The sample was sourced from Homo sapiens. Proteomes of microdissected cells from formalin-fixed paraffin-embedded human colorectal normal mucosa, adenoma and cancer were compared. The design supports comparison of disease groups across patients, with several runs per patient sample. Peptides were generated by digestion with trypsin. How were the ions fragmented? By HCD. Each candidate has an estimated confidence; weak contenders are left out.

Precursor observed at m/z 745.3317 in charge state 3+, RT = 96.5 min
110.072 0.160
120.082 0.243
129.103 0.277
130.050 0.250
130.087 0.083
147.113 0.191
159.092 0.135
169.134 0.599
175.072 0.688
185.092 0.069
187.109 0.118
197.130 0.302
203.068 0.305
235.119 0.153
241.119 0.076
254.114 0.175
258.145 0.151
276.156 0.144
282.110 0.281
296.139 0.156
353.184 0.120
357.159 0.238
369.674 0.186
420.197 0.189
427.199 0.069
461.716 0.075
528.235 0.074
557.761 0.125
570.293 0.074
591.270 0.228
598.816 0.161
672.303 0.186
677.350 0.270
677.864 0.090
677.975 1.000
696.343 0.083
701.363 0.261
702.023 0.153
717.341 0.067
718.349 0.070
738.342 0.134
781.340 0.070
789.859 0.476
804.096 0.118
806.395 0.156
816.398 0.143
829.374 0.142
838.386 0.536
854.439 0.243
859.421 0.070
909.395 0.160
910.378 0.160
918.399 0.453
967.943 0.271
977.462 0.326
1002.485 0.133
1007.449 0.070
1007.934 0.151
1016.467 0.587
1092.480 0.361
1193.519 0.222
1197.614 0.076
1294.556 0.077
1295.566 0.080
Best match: DSPVC[Carbamidomethyl]PHFTTN[Deamidated]GNENSSIEK
Confidence: 99%
Modified residues: carbamidomethylation on C5 and deamidation on N11
Source protein: Lipopolysaccharide-responsive and beige-like anchor protein (LRBA, P50851)
Observed mass: 2232.973 Da
Explained peaks: 147.113 y1, 276.156 y2, 677.350 y6, 806.395 y7, 977.462 y9, 1092.480 y10, 1193.519 y11, 1294.556 y12, 789.859 y14++, 838.386 y15++, 918.399 y16++, 967.943 y17++, 1016.467 y18++, 677.975 y18+++, 203.068 b2, 129.103 y1-H2O, 130.087 y1-NH3, 258.145 y2-H2O, 781.340 y14-NH3++, 829.374 y15-H2O++, 909.395 y16-H2O++, 1007.449 y18-H2O++, 1007.934 y18-NH3++, 282.110 b3-H2O, 175.072 a2, 169.134 PV-CO internal, 185.092 SP internal, 197.130 PV internal, 235.119 PH internal, 357.159 PVC[Carbamidomethyl] internal, 591.270 PVC[Carbamidomethyl]PH internal, 738.342 PVC[Carbamidomethyl]PHF internal, 110.072 imm(H), 120.082 imm(F), 1295.566 y12 isotope